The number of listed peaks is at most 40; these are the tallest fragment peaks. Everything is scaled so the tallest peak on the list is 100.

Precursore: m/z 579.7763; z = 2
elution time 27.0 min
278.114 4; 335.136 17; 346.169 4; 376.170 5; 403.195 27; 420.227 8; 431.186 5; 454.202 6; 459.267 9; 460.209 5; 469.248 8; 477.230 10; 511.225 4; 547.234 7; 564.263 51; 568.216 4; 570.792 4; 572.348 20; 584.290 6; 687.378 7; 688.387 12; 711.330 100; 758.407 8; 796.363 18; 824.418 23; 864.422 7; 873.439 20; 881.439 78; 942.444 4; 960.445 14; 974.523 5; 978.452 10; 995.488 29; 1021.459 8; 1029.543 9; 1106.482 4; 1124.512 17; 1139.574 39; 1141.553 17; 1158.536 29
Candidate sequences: {"YNGLFSTNDK": 0.99}
Elemental formula: C51H75N13O18; Monoisotopic mass: 1157.5353 Da; Precursor error: +2.4 ppm; Explained intensity: 50%; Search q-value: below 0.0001; Precursor neutral mass: 1157.538 Da; Residues the ladder does not order: T7-K10
Matched peaks: {"y6": 711.330, "y8": 881.439, "y5": 564.263, "y9": 995.488, "y7": 824.418, "b3": 335.136, "y9-NH3": 978.452, "y4": 477.230, "y5-NH3": 547.234, "y4-NH3": 460.209, "b2": 278.114}

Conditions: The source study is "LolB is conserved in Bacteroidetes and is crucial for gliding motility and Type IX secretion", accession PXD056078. This one is from Flavobacterium johnsoniae. The sample was digested using trypsin. Spectra were acquired on timsTOF Pro.